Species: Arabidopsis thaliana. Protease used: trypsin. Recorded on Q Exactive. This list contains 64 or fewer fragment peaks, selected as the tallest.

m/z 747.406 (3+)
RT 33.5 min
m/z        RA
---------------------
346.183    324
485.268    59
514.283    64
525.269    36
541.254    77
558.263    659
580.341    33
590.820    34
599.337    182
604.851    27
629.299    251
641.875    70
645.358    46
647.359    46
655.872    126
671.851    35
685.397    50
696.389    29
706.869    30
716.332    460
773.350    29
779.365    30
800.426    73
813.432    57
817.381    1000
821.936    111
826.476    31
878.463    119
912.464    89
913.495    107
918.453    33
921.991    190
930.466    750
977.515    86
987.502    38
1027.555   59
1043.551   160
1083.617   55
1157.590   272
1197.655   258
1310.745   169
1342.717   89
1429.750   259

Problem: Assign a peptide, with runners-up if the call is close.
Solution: {"GIVQSINVSK(cam)NILTSAPDGNR": "90%"}

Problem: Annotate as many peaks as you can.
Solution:
ion	m/z
y3 +GNR	346.183
y5 +PD	558.263
y6 +A	629.299
y7 +S	716.332
y8 +T	817.381
y9 +L	930.466
y10 +I	1043.551
y11 +N	1157.590
y12 +K(cam)	1342.717
y12 2+	671.851
y13 +S	1429.750
y15 2+ +NV	821.936
y16 2+ +I	878.463
y17 2+ +S	921.991
b5	485.268
b10	1083.617
b11 +N	1197.655
b11 2+	599.337
b12 +I	1310.745
b12 2+	655.872
y9-H2O	912.464
y13-NH3 2+	706.869
y18-NH3 2+	977.515
b6-H2O	580.341
b11-NH3 2+	590.820
b12-NH3 2+	647.359